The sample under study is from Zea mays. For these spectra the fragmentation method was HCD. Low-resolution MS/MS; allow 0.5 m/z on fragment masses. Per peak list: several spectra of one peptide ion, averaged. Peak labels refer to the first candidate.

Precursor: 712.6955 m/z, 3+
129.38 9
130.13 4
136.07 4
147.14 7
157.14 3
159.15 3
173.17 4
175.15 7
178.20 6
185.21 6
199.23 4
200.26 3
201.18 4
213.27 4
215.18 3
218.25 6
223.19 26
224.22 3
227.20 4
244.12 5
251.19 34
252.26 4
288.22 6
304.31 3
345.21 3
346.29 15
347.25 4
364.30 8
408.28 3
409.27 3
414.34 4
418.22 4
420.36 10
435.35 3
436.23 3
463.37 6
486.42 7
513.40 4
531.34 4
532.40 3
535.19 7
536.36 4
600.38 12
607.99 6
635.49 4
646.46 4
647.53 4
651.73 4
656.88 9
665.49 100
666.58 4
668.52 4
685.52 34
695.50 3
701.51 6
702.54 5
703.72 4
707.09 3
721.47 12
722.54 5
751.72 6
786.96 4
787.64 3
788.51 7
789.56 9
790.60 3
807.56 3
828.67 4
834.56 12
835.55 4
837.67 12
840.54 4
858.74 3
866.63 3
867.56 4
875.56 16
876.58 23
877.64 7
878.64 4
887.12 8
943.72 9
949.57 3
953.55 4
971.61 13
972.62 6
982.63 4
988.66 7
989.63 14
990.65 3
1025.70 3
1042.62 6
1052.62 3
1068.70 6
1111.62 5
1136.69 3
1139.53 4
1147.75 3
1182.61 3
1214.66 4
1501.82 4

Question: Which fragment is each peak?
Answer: {"147.14": "y1", "218.25": "y2", "420.36": "y4", "721.47": "y6", "834.56": "y7", "971.61": "y8", "1214.66": "y11", "607.99": "y11++", "665.49": "y12++", "1501.82": "y14", "786.96": "y15++", "837.67": "y16++", "887.12": "y17++", "943.72": "y18++", "251.19": "b2", "364.30": "b3", "463.37": "b4", "635.49": "b6", "807.56": "b8", "201.18": "y2-NH3", "953.55": "y8-H2O", "1052.62": "y9-H2O", "346.29": "b3-H2O", "789.56": "b8-H2O", "223.19": "a2", "159.15": "immonium W", "722.54": "y6 M+1", "790.60": "b8-H2O M+1", "835.55": "y7 M+1", "972.62": "y8 M+1"}

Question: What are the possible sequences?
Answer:
  HLLVTAGDDGSVHLWDTTAK: 0.99